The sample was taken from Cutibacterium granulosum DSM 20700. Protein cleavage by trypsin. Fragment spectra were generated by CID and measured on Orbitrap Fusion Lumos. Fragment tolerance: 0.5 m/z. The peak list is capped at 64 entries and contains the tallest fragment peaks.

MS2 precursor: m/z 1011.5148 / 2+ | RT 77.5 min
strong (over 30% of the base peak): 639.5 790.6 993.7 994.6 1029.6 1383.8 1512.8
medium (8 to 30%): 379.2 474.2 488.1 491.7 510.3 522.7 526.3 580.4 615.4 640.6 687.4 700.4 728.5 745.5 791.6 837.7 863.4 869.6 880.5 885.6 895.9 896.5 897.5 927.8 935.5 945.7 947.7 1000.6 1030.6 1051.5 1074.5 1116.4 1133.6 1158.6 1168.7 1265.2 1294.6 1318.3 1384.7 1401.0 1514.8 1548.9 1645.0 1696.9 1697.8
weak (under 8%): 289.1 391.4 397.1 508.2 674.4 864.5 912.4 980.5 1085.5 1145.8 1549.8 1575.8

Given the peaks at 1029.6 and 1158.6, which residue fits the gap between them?
Taking the difference yields 129.0, in agreement with glutamate (E), residue mass 129.0.

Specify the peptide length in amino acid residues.
18 amino acid residues.

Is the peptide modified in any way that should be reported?
None to report.

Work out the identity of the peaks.
y3 +FVN (379.2), y4 +E (508.2), y6 +GY (728.5), y9 +PGF (1029.6), y10 +E (1158.6), y12 +PQ (1383.8), y13 +E (1512.8), y15 +AI (1696.9), b4 (397.1), b5 +I (510.3), b6 +E (639.5), b9 +PQE (993.7), b12 +PGF (1294.6), b14 +GY (1514.8), b6 13C (640.6), b9 13C (994.6), y9 13C (1030.6), y12 13C (1384.7), y15 13C (1697.8)

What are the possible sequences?
1) VIIAIEPQEPGFGYEFVN | confident, 99%

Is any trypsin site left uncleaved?
No.